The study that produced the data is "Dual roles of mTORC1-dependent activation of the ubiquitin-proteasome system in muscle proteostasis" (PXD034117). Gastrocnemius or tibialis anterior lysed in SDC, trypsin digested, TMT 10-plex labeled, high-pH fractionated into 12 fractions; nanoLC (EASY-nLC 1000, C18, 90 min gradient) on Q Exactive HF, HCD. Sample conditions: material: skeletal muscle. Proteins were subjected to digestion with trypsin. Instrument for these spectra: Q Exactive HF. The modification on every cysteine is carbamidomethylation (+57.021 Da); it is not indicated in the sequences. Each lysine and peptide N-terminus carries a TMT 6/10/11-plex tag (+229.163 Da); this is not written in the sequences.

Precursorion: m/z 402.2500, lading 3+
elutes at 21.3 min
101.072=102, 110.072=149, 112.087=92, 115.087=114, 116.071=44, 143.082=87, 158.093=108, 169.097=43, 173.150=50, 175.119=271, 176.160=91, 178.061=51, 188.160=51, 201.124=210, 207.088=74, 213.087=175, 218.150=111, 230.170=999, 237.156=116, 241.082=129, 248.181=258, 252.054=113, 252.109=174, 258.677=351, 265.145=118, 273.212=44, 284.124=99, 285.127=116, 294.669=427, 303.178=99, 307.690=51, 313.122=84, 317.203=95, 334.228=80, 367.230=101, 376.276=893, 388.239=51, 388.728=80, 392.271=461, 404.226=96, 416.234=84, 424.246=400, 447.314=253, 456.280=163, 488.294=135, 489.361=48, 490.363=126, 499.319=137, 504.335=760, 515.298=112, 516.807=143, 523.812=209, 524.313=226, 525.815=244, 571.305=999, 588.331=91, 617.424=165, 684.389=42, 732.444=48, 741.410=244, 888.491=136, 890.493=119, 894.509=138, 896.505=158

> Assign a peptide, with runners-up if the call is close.
SRDIGAK 90%

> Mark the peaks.
immonium R-NH3 at 112.087, cleaved tag at 230.170, b2^2 at 237.156, b3^2 at 294.669, b1 at 317.203, y1 at 376.276, y2 at 447.314, b2-NH3 at 456.280, y3 at 504.335, b3-NH3 at 571.305, b3 at 588.331, y4 at 617.424, b4-NH3 at 684.389, y5 at 732.444, b5-NH3 at 741.410